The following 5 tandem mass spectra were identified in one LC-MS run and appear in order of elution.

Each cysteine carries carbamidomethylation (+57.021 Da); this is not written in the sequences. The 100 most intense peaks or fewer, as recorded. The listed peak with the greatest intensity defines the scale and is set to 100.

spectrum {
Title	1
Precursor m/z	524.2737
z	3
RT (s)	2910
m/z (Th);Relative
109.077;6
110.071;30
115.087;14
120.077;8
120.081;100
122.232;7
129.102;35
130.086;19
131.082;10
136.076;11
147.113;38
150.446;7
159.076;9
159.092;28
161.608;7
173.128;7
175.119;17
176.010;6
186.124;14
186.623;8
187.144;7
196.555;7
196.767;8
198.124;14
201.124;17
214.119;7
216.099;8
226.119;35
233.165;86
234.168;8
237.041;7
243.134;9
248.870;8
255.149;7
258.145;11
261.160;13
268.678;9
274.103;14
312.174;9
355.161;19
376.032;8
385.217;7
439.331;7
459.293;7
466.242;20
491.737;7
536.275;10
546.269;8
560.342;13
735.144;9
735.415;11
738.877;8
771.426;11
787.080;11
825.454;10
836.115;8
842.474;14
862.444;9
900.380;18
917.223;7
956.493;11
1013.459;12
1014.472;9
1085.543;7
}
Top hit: FIPQEMGAHTVNVK (0.99)
Protein: Filamin C, gamma b (actin binding protein 280) (LOC127374452, A0A8C4HEM5)
Organism: Dicentrarchus labrax
Marked peaks: 120.08 = immonium F | 233.17 = a_2+ | 147.11 = y_1+ | 129.10 = y_1-H2O+ | 110.07 = immonium H | 355.16 = PQE internal | 130.09 = y_1-NH3+ | 560.34 = y_5+ | 261.16 = b_2+ | 956.49 = y_9+ | 825.45 = y_8+ | 234.17 = a_2+ M+1 | 1085.54 = y_10+ | 459.29 = y_4+

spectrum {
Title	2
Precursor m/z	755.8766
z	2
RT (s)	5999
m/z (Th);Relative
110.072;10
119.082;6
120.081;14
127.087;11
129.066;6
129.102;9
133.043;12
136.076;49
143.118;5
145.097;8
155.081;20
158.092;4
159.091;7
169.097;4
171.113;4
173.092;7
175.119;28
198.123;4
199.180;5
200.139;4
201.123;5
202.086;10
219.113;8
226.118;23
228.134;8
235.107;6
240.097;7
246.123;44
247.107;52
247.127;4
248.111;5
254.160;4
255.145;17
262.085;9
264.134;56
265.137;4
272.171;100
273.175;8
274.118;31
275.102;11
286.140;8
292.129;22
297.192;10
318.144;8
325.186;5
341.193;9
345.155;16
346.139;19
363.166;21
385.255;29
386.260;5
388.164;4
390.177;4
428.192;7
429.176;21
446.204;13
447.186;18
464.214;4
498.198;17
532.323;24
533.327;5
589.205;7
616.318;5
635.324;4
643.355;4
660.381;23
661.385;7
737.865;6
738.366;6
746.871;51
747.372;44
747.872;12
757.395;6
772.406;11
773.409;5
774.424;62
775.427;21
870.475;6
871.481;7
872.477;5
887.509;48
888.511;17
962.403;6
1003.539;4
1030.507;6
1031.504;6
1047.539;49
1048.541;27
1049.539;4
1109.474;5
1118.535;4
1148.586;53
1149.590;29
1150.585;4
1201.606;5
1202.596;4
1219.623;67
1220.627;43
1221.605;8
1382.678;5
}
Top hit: QYATCLNQFLPR (0.99)
Protein: Vitamin K-dependent gamma-carboxylase (ggcx, A0A8C4GZB5)
Organism: Dicentrarchus labrax
Marked peaks: 272.17 = y_2+ | 1219.62 = y_10+ | 774.42 = y_6+ | 264.13 = a_2+ | 1148.59 = y_9+ | 746.87 = p-H2O++ | 1047.54 = y_8+ | 136.08 = immonium Y | 887.51 = y_7+ | 747.37 = p-H2O++ M+1 | 1220.63 = y_10+ M+1 | 274.12 = b_2-H2O+ | 385.26 = y_3+ | 1149.59 = y_9+ M+1 | 175.12 = y_1+ | 1048.54 = y_8+ M+1 | 532.32 = y_4+ | 660.38 = y_5+ | 292.13 = b_2+ | 775.43 = y_6+ M+1 | 363.17 = b_3+ | 155.08 = AT-H2O internal | 346.14 = b_3-NH3+ | 447.19 = b_4-NH3+ | 255.15 = y_2-NH3+ | 888.51 = y_7+ M+1 | 345.16 = b_3-H2O+ | 120.08 = immonium F | 446.20 = b_4-H2O+ | 133.04 = immonium C(cam) | 747.87 = p-H2O++ M+2 | 275.10 = b_2-NH3+ | 262.09 = TC internal | 228.13 = LN internal | 273.18 = y_2+ M+1 | 145.10 = AT-CO internal | 173.09 = AT internal | 661.39 = y_5+ M+1 | 235.11 = YA internal | 962.40 = b_8-NH3+ | 1031.50 = y_8-NH3+ M+1 | 1030.51 = y_8-NH3+ | 870.48 = y_7-NH3+ | 533.33 = y_4+ M+1 | 1109.47 = b_9-NH3+ | 1382.68 = y_11+ | 1201.61 = y_10-H2O+ | 386.26 = y_3+ M+1 | 200.14 = LN-CO internal | 643.36 = y_5-NH3+ | 254.16 = y_2-H2O+ | 158.09 = y_1-NH3+ | 1150.59 = y_9+ M+2 | 464.21 = b_4+ | 1049.54 = y_8+ M+2 | 265.14 = a_2+ M+1 | 390.18 = NQF internal | 388.16 = CLN internal

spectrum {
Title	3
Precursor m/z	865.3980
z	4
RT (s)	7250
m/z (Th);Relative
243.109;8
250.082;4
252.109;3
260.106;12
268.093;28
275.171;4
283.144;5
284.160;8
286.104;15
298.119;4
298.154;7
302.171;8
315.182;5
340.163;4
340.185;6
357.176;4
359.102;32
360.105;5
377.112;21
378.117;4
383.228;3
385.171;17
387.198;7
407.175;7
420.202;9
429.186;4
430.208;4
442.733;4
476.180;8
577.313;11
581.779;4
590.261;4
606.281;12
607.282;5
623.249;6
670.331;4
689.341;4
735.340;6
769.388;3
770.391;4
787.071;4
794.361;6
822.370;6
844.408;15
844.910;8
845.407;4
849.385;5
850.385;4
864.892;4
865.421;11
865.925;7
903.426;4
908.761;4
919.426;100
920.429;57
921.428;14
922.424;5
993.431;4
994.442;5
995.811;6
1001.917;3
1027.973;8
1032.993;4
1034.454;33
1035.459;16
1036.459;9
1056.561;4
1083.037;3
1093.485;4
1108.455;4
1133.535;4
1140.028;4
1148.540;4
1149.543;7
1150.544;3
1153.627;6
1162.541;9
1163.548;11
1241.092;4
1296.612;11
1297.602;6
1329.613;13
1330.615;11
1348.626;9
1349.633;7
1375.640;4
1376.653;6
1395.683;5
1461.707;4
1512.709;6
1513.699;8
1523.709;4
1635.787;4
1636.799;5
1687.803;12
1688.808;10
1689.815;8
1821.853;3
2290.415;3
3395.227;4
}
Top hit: DTCVFINQWQINHDPELWKDPSSFNPDR (0.90)
Marked peaks: 919.43 = y_8+ | 920.43 = y_8+ M+1 | 1034.45 = y_9+ | 359.10 = b_3-H2O+ | 377.11 = b_3+ | 1035.46 = y_9+ M+1 | 844.41 = y_14++ | 921.43 = y_8+ M+2 | 1687.80 = y_14+ | 260.11 = CV internal | 1296.61 = y_21-NH3++ | 1163.55 = y_10+ M+1 | 1688.81 = y_14+ M+1 | 1036.46 = y_9+ M+2 | 1348.63 = y_11+ | 1162.54 = y_10+ | 243.11 = NQ internal | 844.91 = y_14++ M+1 | 476.18 = b_4+ | 1689.82 = y_14+ M+2 | 1349.63 = y_11+ M+1 | 407.18 = CVF internal | 387.20 = y_3+ | 340.19 = PEL internal | 822.37 = y_7+ | 735.34 = y_6+ | 623.25 = b_5+ | 315.18 = WK internal | 922.42 = y_8+ M+3 | 360.11 = b_3-H2O+ M+1 | 1140.03 = b_18-H2O++ | 581.78 = y_10++ | 1461.71 = y_12+ | 429.19 = NQW internal | 845.41 = y_14++ M+2 | 1241.09 = y_20++ | 908.76 = b_22+++ | 378.12 = b_3+ M+1 | 430.21 = WKD internal | 252.11 = NH internal | 769.39 = PELWKD internal

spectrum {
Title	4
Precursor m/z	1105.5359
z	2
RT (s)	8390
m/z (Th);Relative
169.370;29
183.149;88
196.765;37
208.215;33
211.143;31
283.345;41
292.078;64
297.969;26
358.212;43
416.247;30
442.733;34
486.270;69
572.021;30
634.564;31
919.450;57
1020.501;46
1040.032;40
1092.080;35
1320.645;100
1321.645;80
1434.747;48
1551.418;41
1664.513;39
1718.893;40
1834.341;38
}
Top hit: MCPIFQISNVTGENMDLLK (0.90)
Marked peaks: 1320.65 = y_12+ | 1321.65 = y_12+ M+1 | 486.27 = PIFQ internal | 292.08 = b_2+ | 919.45 = y_8+ | 1020.50 = y_9+ | 358.21 = PIF internal

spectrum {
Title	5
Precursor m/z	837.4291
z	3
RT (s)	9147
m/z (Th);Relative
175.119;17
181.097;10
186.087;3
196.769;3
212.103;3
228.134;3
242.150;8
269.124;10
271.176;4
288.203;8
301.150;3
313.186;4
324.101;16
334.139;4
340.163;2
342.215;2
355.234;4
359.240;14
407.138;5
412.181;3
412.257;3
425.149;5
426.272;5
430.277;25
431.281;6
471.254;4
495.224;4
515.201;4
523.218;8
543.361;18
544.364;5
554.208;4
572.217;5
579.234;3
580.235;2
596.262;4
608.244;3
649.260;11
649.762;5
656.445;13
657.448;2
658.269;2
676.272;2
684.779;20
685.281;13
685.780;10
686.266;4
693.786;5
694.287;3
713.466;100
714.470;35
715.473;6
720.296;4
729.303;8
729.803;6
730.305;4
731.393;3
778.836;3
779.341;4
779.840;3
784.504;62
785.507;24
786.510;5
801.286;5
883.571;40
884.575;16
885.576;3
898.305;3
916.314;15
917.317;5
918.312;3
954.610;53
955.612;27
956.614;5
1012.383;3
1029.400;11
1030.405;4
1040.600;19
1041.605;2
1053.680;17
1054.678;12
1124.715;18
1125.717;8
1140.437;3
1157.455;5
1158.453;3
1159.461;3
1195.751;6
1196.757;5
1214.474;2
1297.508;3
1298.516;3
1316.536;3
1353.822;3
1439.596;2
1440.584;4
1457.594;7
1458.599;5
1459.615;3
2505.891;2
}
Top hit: YCTFNDDIQGTAAVAVAGLLAALR (0.99)
Protein: Malic enzyme (me1, A0A8C4EJT9)
Organism: Dicentrarchus labrax
Marked peaks: 713.47 = y_7+ | 784.50 = y_8+ | 954.61 = y_10+ | 883.57 = y_9+ | 714.47 = y_7+ M+1 | 955.61 = y_10+ M+1 | 430.28 = y_4+ | 785.51 = y_8+ M+1 | 1124.72 = y_12+ | 543.36 = y_5+ | 1053.68 = y_11+ | 175.12 = y_1+ | 884.58 = y_9+ M+1 | 324.10 = b_2+ | 916.31 = b_7+ | 359.24 = y_3+ | 656.45 = y_6+ | 1054.68 = y_11+ M+1 | 1029.40 = b_8+ | 1125.72 = y_12+ M+1 | 242.15 = IQ internal | 288.20 = y_2+ | 1457.59 = b_13+ | 431.28 = y_4+ M+1 | 1195.75 = y_13+ | 715.47 = y_7+ M+2 | 1157.46 = b_9+ | 425.15 = b_3+ | 956.61 = y_10+ M+2 | 917.32 = b_7+ M+1 | 786.51 = y_8+ M+2 | 544.36 = y_5+ M+1 | 801.29 = b_6+ | 407.14 = b_3-H2O+ | 1196.76 = y_13+ M+1 | 1458.60 = b_13+ M+1 | 572.22 = b_4+ | 355.23 = AGLL internal | 1030.41 = b_8+ M+1 | 271.18 = y_2-NH3+ | 313.19 = AAVA internal | 686.27 = b_5+ | 554.21 = b_4-H2O+ | 1440.58 = b_13-NH3+ | 301.15 = GTAA internal | 228.13 = VAG internal | 1298.52 = b_11-H2O+ M+1 | 1297.51 = b_11-H2O+ | 918.31 = b_7+ M+2 | 1140.44 = b_9-NH3+ | 1158.45 = b_9+ M+1 | 885.58 = y_9+ M+2 | 186.09 = QG internal | 898.31 = b_7-H2O+ | 1159.46 = b_9+ M+2 | 1353.82 = y_15+ | 342.22 = y_3-NH3+ | 657.45 = y_6+ M+1 | 1439.60 = b_13-H2O+ | 658.27 = a_5+ | 1214.47 = b_10+

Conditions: Organism(s): Dicentrarchus labrax. Digested with trypsin. Measurements were performed with Q Exactive as the instrument.